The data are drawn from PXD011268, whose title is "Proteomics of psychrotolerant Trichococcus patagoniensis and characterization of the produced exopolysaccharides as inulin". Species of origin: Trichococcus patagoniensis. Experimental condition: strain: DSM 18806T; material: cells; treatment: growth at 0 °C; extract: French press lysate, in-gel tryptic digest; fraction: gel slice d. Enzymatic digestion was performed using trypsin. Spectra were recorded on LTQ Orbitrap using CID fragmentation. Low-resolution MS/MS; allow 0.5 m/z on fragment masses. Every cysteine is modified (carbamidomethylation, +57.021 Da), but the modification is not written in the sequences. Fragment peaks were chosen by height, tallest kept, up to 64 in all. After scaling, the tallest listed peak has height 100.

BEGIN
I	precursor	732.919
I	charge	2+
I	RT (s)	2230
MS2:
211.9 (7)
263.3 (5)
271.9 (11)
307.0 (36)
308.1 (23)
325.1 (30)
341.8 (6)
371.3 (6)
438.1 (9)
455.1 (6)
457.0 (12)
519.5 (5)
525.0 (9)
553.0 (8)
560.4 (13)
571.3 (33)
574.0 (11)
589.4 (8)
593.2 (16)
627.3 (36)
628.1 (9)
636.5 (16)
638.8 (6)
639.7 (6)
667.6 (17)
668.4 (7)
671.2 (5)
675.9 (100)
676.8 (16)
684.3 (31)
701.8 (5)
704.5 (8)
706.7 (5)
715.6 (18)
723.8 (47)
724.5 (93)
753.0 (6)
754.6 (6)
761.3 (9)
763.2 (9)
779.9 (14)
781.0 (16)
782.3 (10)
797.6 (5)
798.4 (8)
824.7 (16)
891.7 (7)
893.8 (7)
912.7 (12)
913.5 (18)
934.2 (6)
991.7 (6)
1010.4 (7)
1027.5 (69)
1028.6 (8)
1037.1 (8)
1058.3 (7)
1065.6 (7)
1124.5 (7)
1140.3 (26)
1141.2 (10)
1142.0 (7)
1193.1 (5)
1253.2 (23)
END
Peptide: NPLIDDIIGNKPR
P(correct): 0.99
Modified residues: none
Calculated monoisotopic mass: 1463.8096 Da
Share of listed intensity explained: 42%
Backbone bonds with an ion: 7 of 12
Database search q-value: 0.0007
Organism: Trichococcus patagoniensis
Identified fragments: 211.9: b2 | 307.0: b3-H2O | 325.1: b3 | 438.1: b4 | 571.3: y5 | 627.3: y11^2 | 675.9: y12^2 | 684.3: y6 | 723.8: precursor-H2O^2 | 763.2: b7-H2O | 1010.4: y9-NH3 | 1027.5: y9 | 1028.6: y9 isotope | 1065.6: b10